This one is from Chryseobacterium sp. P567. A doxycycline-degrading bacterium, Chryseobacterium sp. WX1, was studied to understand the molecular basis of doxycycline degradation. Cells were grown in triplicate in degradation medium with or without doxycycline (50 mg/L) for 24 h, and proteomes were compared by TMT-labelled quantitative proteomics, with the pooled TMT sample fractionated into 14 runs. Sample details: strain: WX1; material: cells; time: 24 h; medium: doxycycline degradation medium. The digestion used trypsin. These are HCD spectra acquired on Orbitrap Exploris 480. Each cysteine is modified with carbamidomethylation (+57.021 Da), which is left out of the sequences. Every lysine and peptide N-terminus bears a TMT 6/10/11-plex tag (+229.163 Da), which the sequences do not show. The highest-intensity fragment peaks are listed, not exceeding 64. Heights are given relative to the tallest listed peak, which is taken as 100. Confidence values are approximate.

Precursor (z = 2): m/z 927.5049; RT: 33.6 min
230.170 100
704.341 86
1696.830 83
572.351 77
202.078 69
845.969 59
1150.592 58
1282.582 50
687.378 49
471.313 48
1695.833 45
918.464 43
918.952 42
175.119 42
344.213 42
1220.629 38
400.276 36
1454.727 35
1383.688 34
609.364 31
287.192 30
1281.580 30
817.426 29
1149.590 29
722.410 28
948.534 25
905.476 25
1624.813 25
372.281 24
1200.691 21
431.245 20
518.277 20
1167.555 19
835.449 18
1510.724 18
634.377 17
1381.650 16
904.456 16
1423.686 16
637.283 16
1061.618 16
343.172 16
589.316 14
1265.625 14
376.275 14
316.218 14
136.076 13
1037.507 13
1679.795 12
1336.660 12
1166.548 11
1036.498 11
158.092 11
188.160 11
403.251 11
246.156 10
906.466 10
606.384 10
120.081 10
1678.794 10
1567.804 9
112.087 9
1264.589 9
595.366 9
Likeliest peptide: GLAYGGSLIRPEATGY, probability 99%
PTMs: only the fixed ones; Calculated monoisotopic mass: 1852.9886 Da; Precursor mass error: +3.6 ppm; Intensity explained: 32%; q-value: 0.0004; Neutral mass: 1852.995 Da; Residues the ladder does not order: G5-S7, P11-E12, A13-Y16
What each peak is: Imm-R-NH3 112.087 | Imm-Y 136.076 | cleaved tag 230.170 | b1 287.192 | a2 372.281 | b2 400.276 | b3 471.313 | a4 606.384 | b10 2+ 609.364 | b4 634.377 | y6 637.283 | b12 2+ 722.410 | b7 835.449 | y8 906.466 | b8 948.534 | b9 1061.618 | b10-NH3 1200.691 | y12 1220.629 | y13 1383.688 | y14 1454.727 | y15 1567.804